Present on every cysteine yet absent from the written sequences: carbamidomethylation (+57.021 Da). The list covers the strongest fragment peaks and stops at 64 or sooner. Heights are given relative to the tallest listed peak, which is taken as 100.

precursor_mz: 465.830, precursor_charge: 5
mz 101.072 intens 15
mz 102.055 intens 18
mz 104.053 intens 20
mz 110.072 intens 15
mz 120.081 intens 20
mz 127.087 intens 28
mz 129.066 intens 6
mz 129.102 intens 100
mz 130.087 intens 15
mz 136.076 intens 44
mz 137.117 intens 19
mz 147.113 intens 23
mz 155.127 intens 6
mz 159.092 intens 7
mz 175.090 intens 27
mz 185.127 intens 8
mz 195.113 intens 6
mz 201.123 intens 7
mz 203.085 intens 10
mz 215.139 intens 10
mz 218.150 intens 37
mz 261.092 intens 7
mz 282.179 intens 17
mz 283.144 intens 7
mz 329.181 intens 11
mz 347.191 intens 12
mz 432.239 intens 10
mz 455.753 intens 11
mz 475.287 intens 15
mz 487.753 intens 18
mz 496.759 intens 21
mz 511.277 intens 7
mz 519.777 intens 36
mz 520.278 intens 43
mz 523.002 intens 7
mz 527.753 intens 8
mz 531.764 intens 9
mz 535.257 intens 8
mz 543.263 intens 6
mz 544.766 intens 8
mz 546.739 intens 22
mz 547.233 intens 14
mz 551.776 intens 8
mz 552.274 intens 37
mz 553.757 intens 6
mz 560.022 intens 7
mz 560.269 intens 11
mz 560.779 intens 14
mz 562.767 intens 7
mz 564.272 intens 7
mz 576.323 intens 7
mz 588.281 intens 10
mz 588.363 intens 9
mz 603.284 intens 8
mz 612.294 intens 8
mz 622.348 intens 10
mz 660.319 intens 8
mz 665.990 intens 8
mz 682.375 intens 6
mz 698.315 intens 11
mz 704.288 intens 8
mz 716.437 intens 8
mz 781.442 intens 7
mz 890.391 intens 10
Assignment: AMKDEEKMELQEM(+15.99)QLKEAK - 50%; alternatively AMKDEEKMEIQEM(+15.99)QLKEAK - 50%
Precursor neutral mass: 2324.114 Da
Identified fragments for the first candidate: 147.113 is y1, 218.150 is y2, 347.191 is y3, 475.287 is y4, 588.363 is y5, 716.437 is y6, 432.239 is y7^2+, 496.759 is y8^2+, 560.779 is y9^2+, 203.085 is b2, 704.288 is b6, 546.739 is b9^2+, 603.284 is b10^2+, 660.319 is b16^3+, 129.102 is y1-H2O, 130.087 is y1-NH3, 201.123 is y2-NH3, 329.181 is y3-H2O, 487.753 is y8-H2O^2+, 551.776 is y9-H2O^2+, 552.274 is y9-NH3^2+, 175.090 is a2, 101.072 is immonium Q, 102.055 is immonium E, 104.053 is immonium M

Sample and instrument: The sample is from Homo sapiens. Experimental condition: material: prostate tissue, FFPE radical prostatectomy; extract: whole cell protein extract, FASP digest; method: super-SILAC spike-in, SAX fractionation, Q Exactive. The protease here was trypsin. Peptides were fragmented with HCD.